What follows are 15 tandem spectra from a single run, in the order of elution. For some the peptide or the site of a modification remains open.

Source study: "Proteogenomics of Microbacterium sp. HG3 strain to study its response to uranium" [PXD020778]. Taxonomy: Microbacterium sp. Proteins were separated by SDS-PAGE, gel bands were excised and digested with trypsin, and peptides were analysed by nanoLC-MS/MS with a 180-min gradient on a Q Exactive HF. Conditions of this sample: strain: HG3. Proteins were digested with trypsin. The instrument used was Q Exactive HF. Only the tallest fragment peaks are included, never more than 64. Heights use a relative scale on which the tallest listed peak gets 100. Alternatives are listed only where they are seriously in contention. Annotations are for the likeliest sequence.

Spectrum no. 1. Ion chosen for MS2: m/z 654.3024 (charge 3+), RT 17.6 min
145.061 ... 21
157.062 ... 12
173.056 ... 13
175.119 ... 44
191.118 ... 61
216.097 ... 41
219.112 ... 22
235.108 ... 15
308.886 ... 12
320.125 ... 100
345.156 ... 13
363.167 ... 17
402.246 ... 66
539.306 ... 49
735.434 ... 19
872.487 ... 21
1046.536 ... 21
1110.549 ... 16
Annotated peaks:
* 175.12 = y1 +R
* 402.25 = y4 +GGI
* 539.31 = y5 +H
* 1110.55 = y10
* 173.06 = b2 +GD
* 320.13 = b3 +F
* 872.49 = y8-CH4SO
* 145.06 = a2
* 191.12 = int FA-CO
* 216.10 = int ASG
* 219.11 = int FA
* 363.17 = int FASG
Top candidate: GDFASGASSASSHM[Oxidation]IHGGIR [90%]
Modified residues: oxidation on M14
Backbone bonds with an ion: 6 of 19
Precursor neutral mass: 1959.885 Da
Stretches of unproven order: G1-D2, A4-A10, S11-I15, G17-I19

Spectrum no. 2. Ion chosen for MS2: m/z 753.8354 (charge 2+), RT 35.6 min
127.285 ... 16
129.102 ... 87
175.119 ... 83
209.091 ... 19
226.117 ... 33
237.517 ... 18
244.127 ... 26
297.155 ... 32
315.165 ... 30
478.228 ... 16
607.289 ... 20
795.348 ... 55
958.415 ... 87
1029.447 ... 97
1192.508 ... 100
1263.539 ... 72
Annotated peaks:
* 175.12 = y1 +R
* 795.35 = y7
* 958.42 = y8 +Y
* 1029.45 = y9 +A
* 1192.51 = y10 +Y
* 1263.54 = y11 +A
* 244.13 = b2 +DK
* 315.17 = b3 +A
* 478.23 = b4 +Y
* 226.12 = b2-H2O
* 297.16 = b3-H2O
Top candidate: DKAYAYGTMMAER [90%]
Modified residues: none
Backbone bonds with an ion: 6 of 12
Precursor neutral mass: 1505.656 Da
Stretches of unproven order: D1-K2, G7-E12

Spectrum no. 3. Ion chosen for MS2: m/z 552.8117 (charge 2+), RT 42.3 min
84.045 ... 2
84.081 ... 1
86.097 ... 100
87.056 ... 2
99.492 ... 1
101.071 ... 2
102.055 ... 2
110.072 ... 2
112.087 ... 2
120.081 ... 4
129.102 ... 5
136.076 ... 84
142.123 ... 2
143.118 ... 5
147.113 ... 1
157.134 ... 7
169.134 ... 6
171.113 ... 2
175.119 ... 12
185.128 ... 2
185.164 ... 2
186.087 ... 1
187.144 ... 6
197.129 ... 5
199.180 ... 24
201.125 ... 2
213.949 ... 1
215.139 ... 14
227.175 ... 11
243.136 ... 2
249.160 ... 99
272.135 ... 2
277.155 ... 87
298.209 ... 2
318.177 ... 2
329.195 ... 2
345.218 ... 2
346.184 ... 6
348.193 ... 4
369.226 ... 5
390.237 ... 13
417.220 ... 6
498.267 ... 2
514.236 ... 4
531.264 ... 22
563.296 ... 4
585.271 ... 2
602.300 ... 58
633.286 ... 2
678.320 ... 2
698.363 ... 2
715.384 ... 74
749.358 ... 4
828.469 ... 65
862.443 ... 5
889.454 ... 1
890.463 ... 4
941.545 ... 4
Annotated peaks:
* 175.12 = y1 +R
* 346.18 = y3 +GN
* 417.22 = y4 +A
* 531.26 = y5 +N
* 602.30 = y6 +A
* 715.38 = y7 +I
* 828.47 = y8 +I
* 941.55 = y9 +L
* 277.16 = b2 +YL
* 390.24 = b3 +I
* 272.14 = y2-NH3
* 514.24 = y5-NH3
* 585.27 = y6-NH3
* 698.36 = y7-NH3
* 249.16 = a2
* 157.13 = int IA-CO
* 185.13 = int IA
* 186.09 = int AN
* 199.18 = int LI-CO
* 227.18 = int LI
* 86.10 = immonium L/I
* 87.06 = immonium N
* 112.09 = immonium R-NH3
* 136.08 = immonium Y
Top candidate: YLIIANAGNR [99%]
Modified residues: none
Backbone bonds with an ion: 8 of 9
Precursor neutral mass: 1103.609 Da
Stretches of unproven order: G8-N9

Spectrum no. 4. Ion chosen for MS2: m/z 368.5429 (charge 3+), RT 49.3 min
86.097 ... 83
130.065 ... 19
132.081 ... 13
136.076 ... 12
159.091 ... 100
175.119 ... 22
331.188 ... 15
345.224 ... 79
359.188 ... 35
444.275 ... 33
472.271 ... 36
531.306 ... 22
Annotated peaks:
* 175.12 = y1 +R
* 345.22 = y3 +GI
* 531.31 = y4 +W
* 359.19 = b3 +RMA
* 472.27 = b4 +L
* 331.19 = a3
* 444.28 = a4
* 86.10 = immonium L/I
* 159.09 = immonium W
Top candidate: RMALTWGIR [99%]
Modified residues: none
Backbone bonds with an ion: 5 of 8
Precursor neutral mass: 1102.607 Da
Stretches of unproven order: R1-A3, G7-I8

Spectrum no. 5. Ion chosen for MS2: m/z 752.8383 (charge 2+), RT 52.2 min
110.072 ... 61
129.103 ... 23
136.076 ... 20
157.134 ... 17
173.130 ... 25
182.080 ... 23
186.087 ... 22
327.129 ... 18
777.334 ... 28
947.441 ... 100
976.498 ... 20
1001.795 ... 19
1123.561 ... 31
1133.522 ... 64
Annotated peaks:
* 777.33 = y7
* 947.44 = y9 +GL
* 1133.52 = y10 +W
Top candidate: GADGAWGLATEDEGR [60%] / something unlisted [40%]
Precursor neutral mass: 1503.662 Da

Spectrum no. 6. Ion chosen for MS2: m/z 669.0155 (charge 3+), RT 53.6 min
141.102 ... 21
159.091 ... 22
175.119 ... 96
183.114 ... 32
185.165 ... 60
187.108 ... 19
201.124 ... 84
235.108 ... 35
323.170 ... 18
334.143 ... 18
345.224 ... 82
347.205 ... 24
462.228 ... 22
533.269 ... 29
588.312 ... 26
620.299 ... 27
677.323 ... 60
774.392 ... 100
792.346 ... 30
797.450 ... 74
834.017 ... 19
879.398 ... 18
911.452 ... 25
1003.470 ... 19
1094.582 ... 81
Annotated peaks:
* 175.12 = y1 +R
* 345.22 = y3 +GL
* 588.31 = y5 +QD
* 774.39 = y6 +W
* 911.45 = y7 +H
* 797.45 = b7
* 1094.58 = b10 +PAE
* 159.09 = immonium W
Top candidate: IADRVLEPAEHWQDGLR [90%]
Modified residues: none
Backbone bonds with an ion: 6 of 16
Precursor neutral mass: 2004.025 Da
Stretches of unproven order: I1-E7, P8-E10, Q13-D14, G15-L16

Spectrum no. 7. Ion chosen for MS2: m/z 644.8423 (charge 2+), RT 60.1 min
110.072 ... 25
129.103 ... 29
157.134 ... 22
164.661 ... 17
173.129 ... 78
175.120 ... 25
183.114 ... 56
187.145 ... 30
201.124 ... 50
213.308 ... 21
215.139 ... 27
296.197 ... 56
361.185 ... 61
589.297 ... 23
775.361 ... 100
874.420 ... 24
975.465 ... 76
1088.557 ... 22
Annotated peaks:
* 175.12 = y1 +R
* 361.19 = y3 +GE
* 589.30 = y5 +LD
* 775.36 = y7 +AD
* 874.42 = y8 +V
* 975.47 = y9 +T
* 1088.56 = y10 +L
* 201.12 = b2 +VT
* 183.11 = b2-H2O
* 296.20 = b3-H2O
* 173.13 = a2
* 187.15 = int TL-CO
* 215.14 = int TL
Top candidate: VTLTVADLDGER [99%]
Modified residues: none
Backbone bonds with an ion: 7 of 11
Precursor neutral mass: 1287.670 Da
Stretches of unproven order: V1-T2, A6-D7, L8-D9, G10-E11

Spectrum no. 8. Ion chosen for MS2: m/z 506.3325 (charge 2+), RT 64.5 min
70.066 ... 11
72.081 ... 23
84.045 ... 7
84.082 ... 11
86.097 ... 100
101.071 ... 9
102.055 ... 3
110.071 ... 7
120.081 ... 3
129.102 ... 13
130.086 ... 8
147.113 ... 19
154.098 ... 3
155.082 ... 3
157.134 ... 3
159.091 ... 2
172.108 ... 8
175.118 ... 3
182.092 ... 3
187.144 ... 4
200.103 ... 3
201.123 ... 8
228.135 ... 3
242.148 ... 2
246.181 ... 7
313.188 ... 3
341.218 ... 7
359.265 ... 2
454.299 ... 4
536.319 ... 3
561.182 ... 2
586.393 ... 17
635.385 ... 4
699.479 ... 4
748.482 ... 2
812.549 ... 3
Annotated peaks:
* 147.11 = y1 +K
* 246.18 = y2 +V
* 359.27 = y3 +L
* 586.39 = y6 +GAV
* 699.48 = y7 +L
* 200.10 = b2 +QA
* 313.19 = b3 +L
* 129.10 = y1-H2O
* 130.09 = y1-NH3
* 182.09 = b2-H2O
* 536.32 = b6-H2O
* 635.39 = b7-H2O
* 101.07 = a1
* 172.11 = a2
* 228.14 = int GAV
* 242.15 = int LGA
* 341.22 = int LGAV
* 72.08 = immonium V
* 84.05 = immonium Q-NH3
* 84.08 = immonium K-NH3
* 86.10 = immonium L/I
Top candidate: QALLGAVLVK [99%]
Modified residues: none
Backbone bonds with an ion: 6 of 9
Precursor neutral mass: 1010.650 Da
Stretches of unproven order: Q1-A2, G5-V7

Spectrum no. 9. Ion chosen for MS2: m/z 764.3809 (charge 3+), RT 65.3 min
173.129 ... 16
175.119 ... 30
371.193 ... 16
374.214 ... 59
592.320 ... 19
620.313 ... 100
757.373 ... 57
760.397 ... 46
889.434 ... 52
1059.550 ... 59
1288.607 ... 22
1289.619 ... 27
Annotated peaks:
* 175.12 = y1 +R
* 374.21 = y3 +QA
* 760.40 = y7
* 889.43 = y8 +E
* 1059.55 = y10 +GI
* 1288.61 = y12 +ND
* 620.31 = b6
* 757.37 = b7 +H
* 592.32 = a6
* 1289.62 = y12 isotope
Top candidate: RGGTTFHFVNDGIESALDQAR [90%]
Modified residues: none
Backbone bonds with an ion: 8 of 20
Precursor neutral mass: 2290.121 Da
Stretches of unproven order: R1-F6, F8-V9, N10-D11, G12-I13, S15-D18, Q19-A20

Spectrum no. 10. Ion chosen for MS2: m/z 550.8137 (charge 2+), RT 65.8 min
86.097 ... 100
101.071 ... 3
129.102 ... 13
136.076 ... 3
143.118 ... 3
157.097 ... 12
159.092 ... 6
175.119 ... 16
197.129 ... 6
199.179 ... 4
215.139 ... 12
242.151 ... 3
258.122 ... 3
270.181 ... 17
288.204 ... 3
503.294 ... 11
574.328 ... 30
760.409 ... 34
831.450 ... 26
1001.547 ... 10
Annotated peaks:
* 175.12 = y1 +R
* 288.20 = y2 +L
* 503.29 = y4 +SQ
* 574.33 = y5 +A
* 760.41 = y6 +W
* 831.45 = y7 +A
* 1001.55 = y9 +GL
* 157.10 = b2 +VG
* 270.18 = b3 +L
* 129.10 = a2
* 242.15 = int QL
* 258.12 = int AW
* 86.10 = immonium L/I
* 101.07 = immonium Q
* 159.09 = immonium W
Top candidate: VGLAWASQLR [99%]
Modified residues: none
Backbone bonds with an ion: 8 of 9
Precursor neutral mass: 1099.613 Da
Stretches of unproven order: S7-Q8

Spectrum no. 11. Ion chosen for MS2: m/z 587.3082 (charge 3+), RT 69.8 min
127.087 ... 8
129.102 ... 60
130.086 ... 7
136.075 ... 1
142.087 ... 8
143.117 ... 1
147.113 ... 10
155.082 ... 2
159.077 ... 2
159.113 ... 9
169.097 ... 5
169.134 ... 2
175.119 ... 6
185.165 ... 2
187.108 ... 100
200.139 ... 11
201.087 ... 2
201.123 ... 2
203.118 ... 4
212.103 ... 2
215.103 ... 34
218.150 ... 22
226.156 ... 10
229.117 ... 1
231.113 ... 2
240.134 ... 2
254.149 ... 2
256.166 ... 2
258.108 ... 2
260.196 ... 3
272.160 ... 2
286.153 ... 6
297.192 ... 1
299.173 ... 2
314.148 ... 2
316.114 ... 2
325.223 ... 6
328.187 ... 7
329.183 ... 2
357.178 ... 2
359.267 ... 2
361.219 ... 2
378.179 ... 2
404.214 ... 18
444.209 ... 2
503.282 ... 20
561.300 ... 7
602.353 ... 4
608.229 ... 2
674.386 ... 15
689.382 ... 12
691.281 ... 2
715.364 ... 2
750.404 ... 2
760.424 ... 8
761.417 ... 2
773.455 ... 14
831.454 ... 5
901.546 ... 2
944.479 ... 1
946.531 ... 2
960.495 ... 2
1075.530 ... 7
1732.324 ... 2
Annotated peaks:
* 147.11 = y1 +K
* 218.15 = y2 +A
* 404.21 = y4 +GE
* 503.28 = y5 +V
* 602.35 = y6 +V
* 689.38 = y7 +S
* 760.42 = y8 +A
* 831.45 = y9 +A
* 960.50 = y10 +E
* 1075.53 = y11 +D
* 215.10 = b2 +DV
* 328.19 = b3 +L
* 129.10 = y1-H2O
* 130.09 = y1-NH3
* 200.14 = y2-H2O
* 201.12 = y2-NH3
* 329.18 = y3-H2O
* 187.11 = a2
* 159.08 = int GT
* 201.09 = int EA
* 254.15 = int LGT-H2O
* 256.17 = int VVG
* 258.11 = int GEA
* 272.16 = int LGT
* 316.11 = int DEA
* 357.18 = int VGEA
* 444.21 = int AKDE
Top candidate: DVLGTAKDEAASVVGEAK [99%]
Modified residues: none
Backbone bonds with an ion: 12 of 17
Precursor neutral mass: 1758.903 Da
Stretches of unproven order: D1-V2, G4-K7, G15-E16

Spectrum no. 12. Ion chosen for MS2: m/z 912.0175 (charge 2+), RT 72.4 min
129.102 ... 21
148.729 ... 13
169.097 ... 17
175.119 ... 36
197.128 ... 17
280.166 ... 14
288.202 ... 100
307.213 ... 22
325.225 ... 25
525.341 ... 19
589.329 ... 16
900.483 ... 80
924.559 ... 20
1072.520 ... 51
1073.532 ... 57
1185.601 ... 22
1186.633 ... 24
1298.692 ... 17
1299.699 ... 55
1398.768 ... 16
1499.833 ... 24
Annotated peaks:
* 175.12 = y1 +R
* 288.20 = y2 +L
* 589.33 = y5 +VSD
* 900.48 = y8 +PVD
* 1072.52 = y10 +GD
* 1185.60 = y11 +I
* 1298.69 = y12 +L
* 325.23 = b3 +KPV
* 525.34 = b5 +TV
* 307.21 = b3-H2O
* 197.13 = int PV
* 1073.53 = y10 isotope
Top candidate: KPVTVLIGDPVDVSDLR [99%]
Modified residues: none
Backbone bonds with an ion: 8 of 16
Precursor neutral mass: 1822.020 Da
Stretches of unproven order: K1-V3, T4-V5, G8-D9, P10-D12, V13-D15

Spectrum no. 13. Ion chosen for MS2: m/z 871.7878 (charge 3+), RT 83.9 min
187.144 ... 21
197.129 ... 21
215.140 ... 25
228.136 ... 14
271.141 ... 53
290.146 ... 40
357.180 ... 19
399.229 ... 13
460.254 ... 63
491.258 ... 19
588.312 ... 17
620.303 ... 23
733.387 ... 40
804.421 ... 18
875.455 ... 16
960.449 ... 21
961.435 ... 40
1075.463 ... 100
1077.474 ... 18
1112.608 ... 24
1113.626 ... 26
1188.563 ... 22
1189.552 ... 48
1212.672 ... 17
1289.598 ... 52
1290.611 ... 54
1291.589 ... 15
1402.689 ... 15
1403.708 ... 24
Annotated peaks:
* 290.15 = y2 +DR
* 460.25 = y4 +GL
* 588.31 = y5 +Q
* 960.45 = y8 +DEQ
* 1075.46 = y9 +D
* 1188.56 = y10 +L
* 1289.60 = y11 +T
* 1402.69 = y12 +L
* 399.23 = b4
* 1112.61 = b12
* 187.14 = int LT-CO
* 197.13 = int PV
* 215.14 = int LT
* 357.18 = int LDAG
* 1290.61 = y11 isotope
Top candidate: VALDAGKPVGFGVLTLDDEQQGLDR [90%]
Modified residues: none
Backbone bonds with an ion: 10 of 24
Precursor neutral mass: 2612.342 Da
Stretches of unproven order: V1-D4, A5-G12, D18-Q20, G22-L23, D24-R25

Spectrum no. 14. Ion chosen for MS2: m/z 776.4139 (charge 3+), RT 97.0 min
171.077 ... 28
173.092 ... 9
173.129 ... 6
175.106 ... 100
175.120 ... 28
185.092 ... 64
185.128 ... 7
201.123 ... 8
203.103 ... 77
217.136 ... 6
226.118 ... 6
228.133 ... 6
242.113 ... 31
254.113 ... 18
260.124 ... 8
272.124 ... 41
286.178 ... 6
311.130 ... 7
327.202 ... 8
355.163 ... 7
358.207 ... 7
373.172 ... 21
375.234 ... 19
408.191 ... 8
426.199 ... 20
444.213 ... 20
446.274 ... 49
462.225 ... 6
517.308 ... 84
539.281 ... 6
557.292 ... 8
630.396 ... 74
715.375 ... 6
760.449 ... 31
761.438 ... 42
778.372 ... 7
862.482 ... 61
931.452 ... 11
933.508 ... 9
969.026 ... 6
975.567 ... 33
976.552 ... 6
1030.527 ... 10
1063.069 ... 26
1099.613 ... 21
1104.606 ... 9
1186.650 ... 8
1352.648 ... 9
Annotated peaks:
* 175.12 = y1 +R
* 375.23 = y3 +SL
* 446.27 = y4 +A
* 517.31 = y5 +A
* 630.40 = y6 +L
* 761.44 = y7 +M
* 862.48 = y8 +T
* 975.57 = y9 +L
* 1104.61 = y10 +E
* 933.51 = y16 2+
* 969.03 = y17 2+ +A
* 1063.07 = y19 2+ +ST
* 203.10 = b2 +TT
* 462.23 = b5 +STA
* 1352.65 = b12
* 358.21 = y3-NH3
* 185.09 = b2-H2O
* 272.12 = b3-H2O
* 373.17 = b4-H2O
* 444.21 = b5-H2O
* 557.29 = b6-H2O
* 175.11 = a2
* 173.09 = int TA
* 173.13 = int SL-CO
* 185.13 = int AL
* 201.12 = int SL
* 242.11 = int STA-H2O
* 260.12 = int STA
* 286.18 = int TAL
Top candidate: TTSTALLTDRYELTMLAASLR [99%]
Modified residues: none
Backbone bonds with an ion: 12 of 20
Precursor neutral mass: 2326.220 Da
Stretches of unproven order: S3-T4, L6-Y11, S19-L20

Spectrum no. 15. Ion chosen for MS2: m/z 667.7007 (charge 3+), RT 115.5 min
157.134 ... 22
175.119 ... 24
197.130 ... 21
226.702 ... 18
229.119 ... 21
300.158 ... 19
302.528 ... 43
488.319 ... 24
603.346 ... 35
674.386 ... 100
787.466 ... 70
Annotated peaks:
* 175.12 = y1 +R
* 488.32 = y4 +LVT
* 603.35 = y5 +D
* 674.39 = y6 +A
* 787.47 = y7 +L
* 229.12 = int VE
* 300.16 = int AVE
Top candidate: AAVETLTALDTQLADLVTR [90%]
Modified residues: none
Backbone bonds with an ion: 5 of 18
Precursor neutral mass: 2000.080 Da
Stretches of unproven order: A1-Q12, L16-T18